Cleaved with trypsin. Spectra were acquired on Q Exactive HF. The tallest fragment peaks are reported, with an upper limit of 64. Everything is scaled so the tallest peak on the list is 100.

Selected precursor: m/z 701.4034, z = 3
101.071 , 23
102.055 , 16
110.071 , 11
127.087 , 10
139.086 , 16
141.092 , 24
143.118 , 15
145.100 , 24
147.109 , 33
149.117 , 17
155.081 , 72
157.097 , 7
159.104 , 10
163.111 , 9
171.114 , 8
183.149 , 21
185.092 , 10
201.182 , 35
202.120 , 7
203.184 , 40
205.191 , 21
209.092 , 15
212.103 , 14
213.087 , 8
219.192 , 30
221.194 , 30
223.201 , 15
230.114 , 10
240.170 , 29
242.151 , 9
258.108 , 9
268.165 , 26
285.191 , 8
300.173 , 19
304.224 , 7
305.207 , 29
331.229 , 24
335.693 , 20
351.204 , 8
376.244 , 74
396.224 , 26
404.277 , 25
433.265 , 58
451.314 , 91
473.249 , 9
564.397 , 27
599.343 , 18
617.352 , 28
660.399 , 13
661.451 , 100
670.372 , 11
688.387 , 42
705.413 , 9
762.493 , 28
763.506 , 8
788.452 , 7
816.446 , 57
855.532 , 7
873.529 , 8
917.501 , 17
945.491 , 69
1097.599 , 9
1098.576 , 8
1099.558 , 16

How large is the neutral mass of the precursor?
The neutral mass is 2101.188 Da, from (m/z − 1.00728) × 3.

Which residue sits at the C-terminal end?
K (lysine).

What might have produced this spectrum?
{"(itraq8)-AGPSAQEPGIQTPLK(itraq8)": "99%"}

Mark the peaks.
101.071: immonium Q
102.055: immonium E
127.087: internal GP-CO
155.081: internal GP
157.097: internal PS-CO
185.092: internal PS
230.114: internal QT
258.108: internal QE
268.165: internal PGI
331.229: y3++
376.244: b1
396.224: internal PGIQ
433.265: b2
451.314: y1
564.397: y2
599.343: b4-H2O
617.352: b4
661.451: y3
670.372: b5-H2O
688.387: b5
762.493: y4
788.452: a6
816.446: b6
873.529: y5-NH3
945.491: b7
1099.558: b9

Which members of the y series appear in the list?
y1, y2, y3 and y4.

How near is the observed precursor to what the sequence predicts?
Compared with the calculated m/z (701.4070), the error amounts to -5.2 ppm.

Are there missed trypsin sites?
There are none.

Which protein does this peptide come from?
C-Jun-amino-terminal kinase-interacting protein 4 (SPAG9, A0A452FSH2), residues 1266 to 1280 (not unique: other genes encoding it, 6).